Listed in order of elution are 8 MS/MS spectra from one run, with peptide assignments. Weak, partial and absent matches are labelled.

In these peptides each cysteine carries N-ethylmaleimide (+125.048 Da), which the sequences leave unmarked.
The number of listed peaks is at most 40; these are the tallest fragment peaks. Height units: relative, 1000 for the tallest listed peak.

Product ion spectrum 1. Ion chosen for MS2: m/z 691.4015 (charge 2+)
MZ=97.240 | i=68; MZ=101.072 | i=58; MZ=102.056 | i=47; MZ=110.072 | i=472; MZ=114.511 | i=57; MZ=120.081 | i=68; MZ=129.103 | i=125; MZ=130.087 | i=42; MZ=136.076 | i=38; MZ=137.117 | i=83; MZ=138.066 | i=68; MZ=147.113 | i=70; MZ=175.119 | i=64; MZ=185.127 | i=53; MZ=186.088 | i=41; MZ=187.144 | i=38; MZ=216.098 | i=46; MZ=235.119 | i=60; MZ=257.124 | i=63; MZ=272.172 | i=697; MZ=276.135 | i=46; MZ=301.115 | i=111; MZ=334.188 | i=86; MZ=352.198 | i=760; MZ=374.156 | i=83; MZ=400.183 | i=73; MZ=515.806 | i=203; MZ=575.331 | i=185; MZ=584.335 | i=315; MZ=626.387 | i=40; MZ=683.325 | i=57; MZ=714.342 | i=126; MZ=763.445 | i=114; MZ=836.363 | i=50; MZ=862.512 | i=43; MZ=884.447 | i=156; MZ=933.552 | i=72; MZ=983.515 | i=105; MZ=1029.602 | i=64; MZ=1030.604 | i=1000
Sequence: TLHPAVHAGILSR[Label:13C(6)15N(4)]
Chance of being right: 0.99
Formula: C55[13C]6H102N16[15N]4O16; Theoretical neutral mass: 1380.7865 Da; Bonds covered: 7 of 12; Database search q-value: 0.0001; From protein: Bifunctional purine biosynthesis protein ATIC (BEST:GH11240, Q9VC18); Protein's organism: Drosophila melanogaster; Neutral mass: 1380.788 Da
Annotated peaks: 110.072 (imm. H), 185.127 (y(1)), 187.144 (a(2)), 235.119 (internal HP), 334.188 (b(3)-18), 352.198 (b(3)), 515.806 (y(10)^2+), 575.331 (y(11)-18^2+), 584.335 (y(11)^2+), 626.387 (y(6)), 763.445 (y(7)), 862.512 (y(8)), 933.552 (y(9)), 1030.604 (y(10))

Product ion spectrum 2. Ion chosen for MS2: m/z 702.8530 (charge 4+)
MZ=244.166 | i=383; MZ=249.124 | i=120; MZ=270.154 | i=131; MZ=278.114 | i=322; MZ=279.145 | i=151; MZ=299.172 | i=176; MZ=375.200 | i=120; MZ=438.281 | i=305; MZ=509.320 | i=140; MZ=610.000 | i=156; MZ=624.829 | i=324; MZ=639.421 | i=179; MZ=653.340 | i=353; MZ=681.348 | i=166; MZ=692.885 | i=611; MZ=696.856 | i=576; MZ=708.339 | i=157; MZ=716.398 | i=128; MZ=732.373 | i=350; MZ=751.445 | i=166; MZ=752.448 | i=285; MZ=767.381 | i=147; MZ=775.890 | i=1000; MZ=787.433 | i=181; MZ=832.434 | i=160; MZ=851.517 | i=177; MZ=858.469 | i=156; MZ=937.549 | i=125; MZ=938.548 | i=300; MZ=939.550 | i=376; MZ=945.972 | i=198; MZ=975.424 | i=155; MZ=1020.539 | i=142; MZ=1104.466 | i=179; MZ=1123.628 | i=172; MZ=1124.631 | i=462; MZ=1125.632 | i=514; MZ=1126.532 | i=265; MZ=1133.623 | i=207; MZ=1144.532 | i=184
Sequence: DKYMGLSFTTISASGPNGSVIHYHPK with an M+1 precursor
Chance of being right: 0.90
Formula: C126H191N33O38S; Theoretical neutral mass: 2806.3748 Da; Bonds covered: 9 of 25; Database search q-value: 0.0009; From protein: Xaa-Pro aminopeptidase ApepP (ApepP, Q9VJG0); Protein's organism: Drosophila melanogaster; Neutral mass: 2807.383 Da (M+1 peak)
Annotated peaks: 244.166 (y(2)), 249.124 (internal FT), 624.829 (y(11)^2+), 653.340 (y(12)^2+), 681.348 (y(5)), 696.856 (y(13)^2+), 708.339 (b(6)), 732.373 (y(14)^2+), 767.381 (y(15)-17^2+), 775.890 (y(15)^2+), 832.434 (y(16)^2+), 1126.532 (b(10)-18), 1144.532 (b(10))

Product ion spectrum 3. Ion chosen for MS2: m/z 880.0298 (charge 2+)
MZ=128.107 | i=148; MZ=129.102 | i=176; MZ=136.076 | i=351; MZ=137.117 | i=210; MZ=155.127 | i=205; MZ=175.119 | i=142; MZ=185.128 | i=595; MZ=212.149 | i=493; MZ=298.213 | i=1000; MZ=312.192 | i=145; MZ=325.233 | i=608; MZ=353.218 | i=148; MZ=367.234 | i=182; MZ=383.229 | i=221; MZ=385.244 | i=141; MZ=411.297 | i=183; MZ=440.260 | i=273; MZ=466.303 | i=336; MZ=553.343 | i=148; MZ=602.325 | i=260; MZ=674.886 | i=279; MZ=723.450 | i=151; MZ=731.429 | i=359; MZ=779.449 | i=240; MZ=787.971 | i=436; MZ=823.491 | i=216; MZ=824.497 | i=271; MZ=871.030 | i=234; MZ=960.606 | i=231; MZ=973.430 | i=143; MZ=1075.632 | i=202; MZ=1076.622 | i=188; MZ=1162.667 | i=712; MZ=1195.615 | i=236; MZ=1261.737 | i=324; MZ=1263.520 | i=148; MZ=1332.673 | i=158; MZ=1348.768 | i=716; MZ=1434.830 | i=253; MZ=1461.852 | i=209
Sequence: IALLSVSDK[Label:13C(6)15N(2)]TGLLDLGK[Label:13C(6)15N(2)]
Chance of being right: 0.99
Formula: C66[13C]12H139N15[15N]4O25; Theoretical neutral mass: 1758.0473 Da; Bonds covered: 15 of 16; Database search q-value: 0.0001; From protein: Bifunctional purine biosynthesis protein ATIC (BEST:GH11240, Q9VC18); Protein's organism: Drosophila melanogaster; Neutral mass: 1758.045 Da
Annotated peaks: 137.117 (y(1)-18), 155.127 (y(1)), 185.128 (b(2)), 212.149 (y(2)), 298.213 (b(3)), 325.233 (y(3)), 385.244 (internal ALLS), 411.297 (b(4)), 440.260 (y(4)), 553.343 (y(5)), 674.886 (y(13)^2+), 723.450 (y(7)), 731.429 (y(14)^2+), 787.971 (y(15)^2+), 823.491 (y(16)^2+), 824.497 (y(8)), 871.030 (p-18^2+), 960.606 (y(9)), 1075.632 (y(10)), 1162.667 (y(11)), 1261.737 (y(12)), 1348.768 (y(13)), 1434.830 (b(14)), 1461.852 (y(14))

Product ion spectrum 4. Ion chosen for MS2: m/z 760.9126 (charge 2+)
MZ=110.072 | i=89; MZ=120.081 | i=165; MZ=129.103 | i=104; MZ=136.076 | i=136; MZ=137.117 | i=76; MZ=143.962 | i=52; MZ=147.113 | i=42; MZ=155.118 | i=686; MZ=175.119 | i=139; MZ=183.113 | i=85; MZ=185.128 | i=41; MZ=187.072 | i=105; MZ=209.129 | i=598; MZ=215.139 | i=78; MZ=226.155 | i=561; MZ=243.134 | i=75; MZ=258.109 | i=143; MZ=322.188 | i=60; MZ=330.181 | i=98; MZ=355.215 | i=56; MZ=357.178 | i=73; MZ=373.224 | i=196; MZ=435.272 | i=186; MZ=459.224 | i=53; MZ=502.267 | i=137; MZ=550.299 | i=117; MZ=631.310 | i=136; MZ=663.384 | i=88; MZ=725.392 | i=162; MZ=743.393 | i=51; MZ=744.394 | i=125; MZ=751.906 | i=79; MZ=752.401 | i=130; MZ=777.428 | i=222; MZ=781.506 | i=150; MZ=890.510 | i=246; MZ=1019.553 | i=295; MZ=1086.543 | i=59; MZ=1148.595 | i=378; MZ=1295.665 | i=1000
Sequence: [Delta:H(2)C(2)]-AKFEELNLDLFR
Chance of being right: 0.90
Theoretical neutral mass: 1519.8035 Da; Bonds covered: 10 of 11; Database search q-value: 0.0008; From protein: Endoplasmic reticulum chaperone BiP (Hsc70-3, P29844); Protein's organism: Drosophila melanogaster; Neutral mass: 1519.811 Da
Annotated peaks: 120.081 (imm. F), 175.119 (y(1)), 209.129 (b(2)-17), 215.139 (internal EL-28), 226.155 (b(2)), 243.134 (internal EL), 322.188 (y(2)), 355.215 (b(3)-18), 357.178 (internal ELN), 373.224 (b(3)), 435.272 (y(3)), 502.267 (b(4)), 550.299 (y(4)), 631.310 (b(5)), 663.384 (y(5)), 744.394 (b(6)), 751.906 (p-18^2+), 752.401 (p-17^2+), 777.428 (y(6)), 890.510 (y(7)), 1019.553 (y(8)), 1086.543 (b(9)), 1148.595 (y(9)), 1295.665 (y(10))

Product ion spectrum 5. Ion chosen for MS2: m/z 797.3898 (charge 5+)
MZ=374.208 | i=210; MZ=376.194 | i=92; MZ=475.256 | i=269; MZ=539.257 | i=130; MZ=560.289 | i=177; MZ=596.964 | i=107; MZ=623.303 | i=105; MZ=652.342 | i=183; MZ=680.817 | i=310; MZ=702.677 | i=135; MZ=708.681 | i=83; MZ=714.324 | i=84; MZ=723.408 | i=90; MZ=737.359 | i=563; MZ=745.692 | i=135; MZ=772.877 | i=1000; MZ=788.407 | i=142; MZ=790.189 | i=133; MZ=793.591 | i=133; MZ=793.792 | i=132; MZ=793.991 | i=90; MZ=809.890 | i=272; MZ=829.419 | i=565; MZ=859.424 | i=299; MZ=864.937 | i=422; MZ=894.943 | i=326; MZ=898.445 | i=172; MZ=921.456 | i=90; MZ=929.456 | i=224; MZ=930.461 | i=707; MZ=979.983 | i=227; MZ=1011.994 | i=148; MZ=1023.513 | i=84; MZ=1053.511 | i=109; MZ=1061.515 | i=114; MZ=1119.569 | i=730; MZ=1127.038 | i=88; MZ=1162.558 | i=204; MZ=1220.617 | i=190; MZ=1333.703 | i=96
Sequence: EKGNQALSAEKFDEAVAAYTEAIALDDQNHVLYSNR with an M+2 precursor
Chance of being right: 0.90
Formula: C172H266N48O61; Theoretical neutral mass: 3979.9188 Da; Bonds covered: 15 of 35; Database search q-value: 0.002; From protein: Stress-induced-phosphoprotein 1 (Stip1, Q9VPN5); Protein's organism: Drosophila melanogaster; Neutral mass: 3981.913 Da (M+2 peak)
Annotated peaks: 376.194 (y(3)), 539.257 (y(4)), 596.964 (b(17)^3+), 623.303 (y(10)^2+), 652.342 (y(5)), 680.817 (y(11)^2+), 708.681 (b(20)^3+), 737.359 (y(12)^2+), 772.877 (y(13)^2+), 793.591 (p-17^5+), 793.792 (p-17^5+ 13C), 793.991 (p-17^5+ 13C2), 809.890 (b(15)^2+), 829.419 (y(14)^2+), 859.424 (b(16)^2+), 864.937 (y(15)^2+), 894.943 (b(17)^2+), 921.456 (b(18)-18^2+), 929.456 (y(16)^2+), 930.461 (b(18)^2+), 979.983 (y(17)^2+), 1011.994 (b(19)^2+), 1053.511 (b(20)-18^2+), 1061.515 (y(18)^2+), 1127.038 (b(21)^2+), 1162.558 (b(22)^2+)

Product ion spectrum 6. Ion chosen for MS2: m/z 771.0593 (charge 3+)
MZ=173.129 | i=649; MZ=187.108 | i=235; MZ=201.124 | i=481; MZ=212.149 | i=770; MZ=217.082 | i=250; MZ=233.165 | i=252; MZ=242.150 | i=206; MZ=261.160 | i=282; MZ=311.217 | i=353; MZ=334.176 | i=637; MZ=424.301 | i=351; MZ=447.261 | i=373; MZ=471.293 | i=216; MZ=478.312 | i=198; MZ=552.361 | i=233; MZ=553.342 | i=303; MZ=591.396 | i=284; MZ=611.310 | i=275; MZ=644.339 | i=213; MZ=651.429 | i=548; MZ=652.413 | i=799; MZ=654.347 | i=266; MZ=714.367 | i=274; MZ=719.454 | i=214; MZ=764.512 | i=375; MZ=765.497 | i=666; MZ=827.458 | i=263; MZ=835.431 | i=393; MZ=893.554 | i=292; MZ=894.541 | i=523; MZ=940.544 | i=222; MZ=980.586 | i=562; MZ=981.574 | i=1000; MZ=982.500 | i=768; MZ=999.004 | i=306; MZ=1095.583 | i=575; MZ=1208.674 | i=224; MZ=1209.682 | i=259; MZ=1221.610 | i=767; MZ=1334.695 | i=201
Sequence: not identified
Neutral mass: 2310.156 Da

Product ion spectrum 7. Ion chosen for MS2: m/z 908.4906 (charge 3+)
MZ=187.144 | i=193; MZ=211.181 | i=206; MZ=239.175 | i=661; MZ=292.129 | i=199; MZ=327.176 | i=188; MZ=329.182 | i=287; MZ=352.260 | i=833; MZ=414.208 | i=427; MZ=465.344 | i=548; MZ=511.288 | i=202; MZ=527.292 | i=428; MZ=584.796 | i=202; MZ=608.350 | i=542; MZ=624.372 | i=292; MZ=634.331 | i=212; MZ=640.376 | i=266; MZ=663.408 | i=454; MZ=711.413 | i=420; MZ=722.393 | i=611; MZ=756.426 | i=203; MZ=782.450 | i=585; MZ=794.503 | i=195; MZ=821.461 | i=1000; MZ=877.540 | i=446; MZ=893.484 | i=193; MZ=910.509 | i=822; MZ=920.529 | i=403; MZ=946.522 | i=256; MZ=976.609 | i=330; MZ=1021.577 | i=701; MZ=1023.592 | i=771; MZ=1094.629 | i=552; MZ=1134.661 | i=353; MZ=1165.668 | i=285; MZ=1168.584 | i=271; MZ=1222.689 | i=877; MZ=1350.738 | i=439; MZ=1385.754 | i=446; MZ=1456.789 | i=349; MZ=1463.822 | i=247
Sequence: TLNLSINPDEAVAYGAAIQAAILSGDK[Label:13C(6)15N(2)]
Chance of being right: 0.90
Formula: C113[13C]6H195N29[15N]2O41; Theoretical neutral mass: 2722.4269 Da; Bonds covered: 16 of 26; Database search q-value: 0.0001; From protein: Heat shock protein 68 (Hsp68, O97125); Protein's organism: Drosophila melanogaster; Neutral mass: 2722.450 Da
Annotated peaks: 187.144 (a(2)), 292.129 (internal AYG), 327.176 (y(3)), 329.182 (b(3)), 414.208 (y(4)), 511.288 (b(5)-18), 527.292 (y(5)), 624.372 (b(6)-18), 640.376 (y(6)), 711.413 (y(7)), 756.426 (b(7)), 782.450 (y(8)), 893.484 (y(9)-17), 910.509 (y(9)), 1023.592 (y(10)), 1094.629 (y(11)), 1165.668 (y(12)), 1168.584 (b(11)), 1222.689 (y(13)), 1385.754 (y(14)), 1456.789 (y(15))

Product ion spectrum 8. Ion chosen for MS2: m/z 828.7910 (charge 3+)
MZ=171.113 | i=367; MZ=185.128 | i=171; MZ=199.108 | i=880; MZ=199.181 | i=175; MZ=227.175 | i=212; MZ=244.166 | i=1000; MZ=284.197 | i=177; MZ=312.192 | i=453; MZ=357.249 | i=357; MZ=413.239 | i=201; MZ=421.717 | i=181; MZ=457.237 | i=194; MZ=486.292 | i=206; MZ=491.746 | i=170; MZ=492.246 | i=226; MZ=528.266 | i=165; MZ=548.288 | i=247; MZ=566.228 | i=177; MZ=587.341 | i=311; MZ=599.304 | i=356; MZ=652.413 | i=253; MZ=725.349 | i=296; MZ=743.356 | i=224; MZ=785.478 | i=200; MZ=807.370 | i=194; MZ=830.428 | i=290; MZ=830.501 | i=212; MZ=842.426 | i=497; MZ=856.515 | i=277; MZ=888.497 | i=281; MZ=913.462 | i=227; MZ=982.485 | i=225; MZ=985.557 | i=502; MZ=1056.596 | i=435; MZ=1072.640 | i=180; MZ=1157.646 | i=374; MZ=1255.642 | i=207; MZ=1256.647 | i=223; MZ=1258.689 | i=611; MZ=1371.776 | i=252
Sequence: [Delta:H(2)C(2)]-TAITDASGVASLLTTAEAVVTEIPK
Chance of being right: 0.90
Theoretical neutral mass: 2483.3371 Da; Bonds covered: 19 of 24; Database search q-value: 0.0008; From protein: Heat shock protein 60A (Hsp60A, O02649); Protein's organism: Drosophila melanogaster; Neutral mass: 2483.351 Da
Annotated peaks: 171.113 (a(2)), 185.128 (internal AI), 199.108 (b(2)), 199.181 (internal LL-28), 227.175 (internal LL), 244.166 (y(2)), 284.197 (a(3)), 312.192 (b(3)), 357.249 (y(3)), 413.239 (b(4)), 486.292 (y(4)), 528.266 (b(5)), 587.341 (y(5)), 599.304 (b(6)), 725.349 (b(8)-18), 743.356 (b(8)), 785.478 (y(7)), 842.426 (b(9)), 856.515 (y(8)), 913.462 (b(10)), 982.485 (b(11)-18), 985.557 (y(9)), 1056.596 (y(10)), 1157.646 (y(11)), 1258.689 (y(12)), 1371.776 (y(13))

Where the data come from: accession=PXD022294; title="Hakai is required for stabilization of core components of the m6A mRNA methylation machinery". Sample organism: Drosophila melanogaster. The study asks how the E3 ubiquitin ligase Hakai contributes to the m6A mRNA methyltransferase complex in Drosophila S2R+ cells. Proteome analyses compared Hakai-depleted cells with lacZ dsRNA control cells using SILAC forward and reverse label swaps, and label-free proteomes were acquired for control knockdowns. Conditions of this sample: strain: S2R+; material: cells; silac mix: Hakai knockdown (heavy) vs lacZ control knockdown (light), forward. The digest was prepared with trypsin. The fragmentation method was HCD, and the measurements were made on Q Exactive Plus.